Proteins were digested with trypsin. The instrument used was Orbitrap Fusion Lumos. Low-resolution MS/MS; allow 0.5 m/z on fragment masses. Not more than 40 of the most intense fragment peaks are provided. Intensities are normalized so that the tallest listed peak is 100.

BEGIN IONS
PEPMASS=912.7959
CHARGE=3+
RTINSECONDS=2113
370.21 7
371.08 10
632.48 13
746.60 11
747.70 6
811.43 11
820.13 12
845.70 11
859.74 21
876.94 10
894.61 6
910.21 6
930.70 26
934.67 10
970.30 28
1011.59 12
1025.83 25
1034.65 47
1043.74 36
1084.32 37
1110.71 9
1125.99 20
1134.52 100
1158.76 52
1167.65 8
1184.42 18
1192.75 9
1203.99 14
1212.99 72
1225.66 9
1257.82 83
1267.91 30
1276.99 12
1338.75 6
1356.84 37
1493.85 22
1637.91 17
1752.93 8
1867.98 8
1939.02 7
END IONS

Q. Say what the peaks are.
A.
m/z 632.48: y(5)
m/z 859.74: y(7) +NL
m/z 930.70: y(8) +A
m/z 1043.74: y(9) +L
m/z 1158.76: y(10) +D
m/z 1257.82: y(11) +V
m/z 1356.84: y(12) +V
m/z 1493.85: y(13) +H
m/z 1637.91: y(15) +GS
m/z 1752.93: y(16) +D
m/z 876.94: y(16)²⁺
m/z 1867.98: y(17) +D
m/z 934.67: y(17)²⁺
m/z 1939.02: y(18) +A
m/z 970.30: y(18)²⁺
m/z 1034.65: y(19)²⁺ +E
m/z 1084.32: y(20)²⁺ +V
m/z 1134.52: y(21)²⁺ +T
m/z 1184.42: y(22)²⁺ +V
m/z 1212.99: y(23)²⁺ +G
m/z 1276.99: y(24)²⁺ +Q
m/z 370.21: b(4)
m/z 1338.75: y(12)-H2O
m/z 1203.99: y(23)-H2O²⁺
m/z 1267.91: y(24)-H2O²⁺
m/z 845.70: y(24)-H2O³⁺
m/z 1225.66: b(13)-H2O
m/z 1025.83: y(19)-H2O²⁺ or y(9)-H2O
m/z 1125.99: y(21)-H2O²⁺ or y(21)-NH3²⁺

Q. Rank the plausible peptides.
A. AIQGVTVEADDGSHVVDLANLNIETR
Chance of being right: 99%

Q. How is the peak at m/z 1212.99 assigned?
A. Peak at m/z 1212.99, assigned y(23)²⁺: the last 23 residues (GVTVEADDGSHVVDLANLNIETR), charge 2+.